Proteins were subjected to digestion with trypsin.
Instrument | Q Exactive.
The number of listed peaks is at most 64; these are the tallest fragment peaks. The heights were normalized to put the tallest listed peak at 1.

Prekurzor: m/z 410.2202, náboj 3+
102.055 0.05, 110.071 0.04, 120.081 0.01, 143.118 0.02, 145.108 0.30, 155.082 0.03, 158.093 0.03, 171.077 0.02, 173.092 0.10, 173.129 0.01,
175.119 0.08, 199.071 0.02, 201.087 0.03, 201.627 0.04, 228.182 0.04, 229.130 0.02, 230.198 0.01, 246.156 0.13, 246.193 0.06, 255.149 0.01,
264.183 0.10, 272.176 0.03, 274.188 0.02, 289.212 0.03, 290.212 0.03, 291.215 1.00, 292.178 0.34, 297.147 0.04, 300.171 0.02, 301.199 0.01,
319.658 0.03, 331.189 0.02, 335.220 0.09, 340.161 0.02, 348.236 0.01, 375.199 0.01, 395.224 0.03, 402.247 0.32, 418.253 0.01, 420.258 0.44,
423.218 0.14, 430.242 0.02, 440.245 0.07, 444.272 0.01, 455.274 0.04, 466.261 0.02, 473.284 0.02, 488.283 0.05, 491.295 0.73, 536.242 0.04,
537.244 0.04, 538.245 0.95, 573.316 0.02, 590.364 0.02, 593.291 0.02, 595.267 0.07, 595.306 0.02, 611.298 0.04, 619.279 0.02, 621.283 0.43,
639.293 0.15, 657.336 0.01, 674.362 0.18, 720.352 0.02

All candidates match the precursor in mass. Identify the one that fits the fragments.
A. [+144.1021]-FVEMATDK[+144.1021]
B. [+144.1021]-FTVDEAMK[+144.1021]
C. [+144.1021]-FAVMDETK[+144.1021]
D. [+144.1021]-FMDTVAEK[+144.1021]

D, peptide [+144.1021]-FMDTVAEK[+144.1021].

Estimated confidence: almost certain
Interpreted peaks: 102.06 [E immonium] | 120.08 [F immonium] | 145.11 [tag ion] | 173.09 [int AE-28] | 201.09 [int AE] | 201.63 [y2-18^2] | 264.18 [a1] | 274.19 [y1-17] | 291.22 [y1] | 292.18 [b1] | 395.22 [a2] | 402.25 [y2-18] | 420.26 [y2] | 423.22 [b2] | 473.28 [y3-18] | 491.30 [y3] | 538.25 [b3] | 590.36 [y4] | 611.30 [a4] | 621.28 [b4-18] | 639.29 [b4] | 720.35 [b5-18]